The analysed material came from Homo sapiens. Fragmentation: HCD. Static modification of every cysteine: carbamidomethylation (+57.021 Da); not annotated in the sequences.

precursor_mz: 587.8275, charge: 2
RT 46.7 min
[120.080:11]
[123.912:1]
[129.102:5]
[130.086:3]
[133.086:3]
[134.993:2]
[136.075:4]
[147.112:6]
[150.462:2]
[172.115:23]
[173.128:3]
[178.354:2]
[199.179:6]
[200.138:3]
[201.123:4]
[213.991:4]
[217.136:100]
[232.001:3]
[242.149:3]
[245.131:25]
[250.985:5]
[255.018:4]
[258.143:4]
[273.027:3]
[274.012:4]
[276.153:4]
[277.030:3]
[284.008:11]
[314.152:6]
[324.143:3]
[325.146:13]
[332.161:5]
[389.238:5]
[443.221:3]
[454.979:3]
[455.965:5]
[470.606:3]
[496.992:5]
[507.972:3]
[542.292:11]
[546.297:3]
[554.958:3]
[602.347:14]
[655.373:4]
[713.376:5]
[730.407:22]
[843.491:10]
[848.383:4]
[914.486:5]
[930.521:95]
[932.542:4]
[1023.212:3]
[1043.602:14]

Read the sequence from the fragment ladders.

Taking the precursor at m/z 587.8275 with its charge of 2+, we get a neutral mass of 1173.640 Da.

y series (read from the C-terminus; start 19.018, water plus a proton):
y1 147.112: +128.094 = K
y2 276.153: +129.041 = perhaps E
y3 389.238: +113.085 = L/I
y5 602.347: +213.109 = a gap that could be G + R, or N + V
y6 730.407: +128.060 = Q
y7 843.491: +113.084 = L/I
y8 930.521: +87.030 = S
y9 1043.602: +113.081 = L/I
End of the y ladder to MH+: 131.05 = M

b series (read from the N-terminus; start 1.007, a proton):
b2 245.131: +244.124 = a gap that could be F + P, or L/I + M
b3 332.161: +87.030 = S

These steps get as far as MLSLQ[gap 213.109]L[gap 129.041]K, leaving the gaps open. L stands for leucine or isoleucine, which have the same mass.

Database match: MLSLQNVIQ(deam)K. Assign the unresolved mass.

NV accounts for the 213.109 gap (calc. 213.111).
Q(deam) accounts for the 129.041 gap (calc. 129.043).
Total: 1173.643 Da calculated, 1173.640 Da from the precursor.

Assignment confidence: 99%
Fragment assignments: 147.112 y1 | 276.153 y2 | 389.238 y3 | 602.347 y5 | 730.407 y6 | 843.491 y7 | 930.521 y8 | 1043.602 y9 | 245.131 b2 | 332.161 b3 | 129.102 y1-H2O | 130.086 y1-NH3 | 258.143 y2-H2O | 713.376 y6-NH3 | 314.152 b3-H2O | 217.136 a2 | 173.128 internal LS-CO | 201.123 internal LS | 242.149 internal LQ | 443.221 internal SLQN